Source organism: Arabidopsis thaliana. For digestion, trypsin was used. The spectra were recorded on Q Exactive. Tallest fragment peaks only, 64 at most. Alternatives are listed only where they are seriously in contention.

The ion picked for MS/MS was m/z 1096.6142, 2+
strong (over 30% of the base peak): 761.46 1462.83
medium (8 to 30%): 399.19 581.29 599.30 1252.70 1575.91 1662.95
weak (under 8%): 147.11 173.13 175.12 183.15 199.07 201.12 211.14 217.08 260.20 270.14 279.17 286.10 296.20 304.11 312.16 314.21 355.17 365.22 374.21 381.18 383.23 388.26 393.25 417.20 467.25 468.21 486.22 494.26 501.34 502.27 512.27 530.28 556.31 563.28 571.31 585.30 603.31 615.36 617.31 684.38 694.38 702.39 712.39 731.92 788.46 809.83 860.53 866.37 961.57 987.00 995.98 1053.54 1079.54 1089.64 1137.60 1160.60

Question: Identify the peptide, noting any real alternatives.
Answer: LSESLSLPLYQTVPYLQLK
Confidence in the match: 99%
Other contenders: nothing close

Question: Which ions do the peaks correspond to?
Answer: y_1 147.11, a_2 173.13, internal-LP-28 183.15, internal-SE-18 199.07, b_2 201.12, internal-LP 211.14, internal-SE 217.08, y_2 260.20, internal-SES-18 286.10, internal-LSL-18 296.20, internal-SES 304.11, b_3-18 312.16, internal-LSL 314.21, internal-PLY 374.21, y_3 388.26, b_4-18 399.19, b_4 417.20, y_4 501.34, b_5-18 512.27, b_5 530.28, b_6-18 599.30, internal-PLYQT 603.31, b_6 617.31, b_7-18 712.39, y_12^2 731.92, y_6 761.46, y_13^2 788.46, y_7 860.53, y_8 961.57, y_9 1089.64, y_10 1252.70, y_12 1462.83, y_13 1575.91, y_14 1662.95

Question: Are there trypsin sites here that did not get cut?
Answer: None.

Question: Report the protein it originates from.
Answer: Ribosomal protein L1p/L10e family (C24_LOCUS10609, A0A5S9X6F2), residues 230 to 248; it is shared, with other genes numbering 3.

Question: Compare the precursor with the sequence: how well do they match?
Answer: From the calculated m/z, 1096.6143, an error of -0.1 ppm follows.

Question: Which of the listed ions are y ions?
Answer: y1, y2, y3, y4, y6, y7, y8, y9, y10, y12, y13 and y14.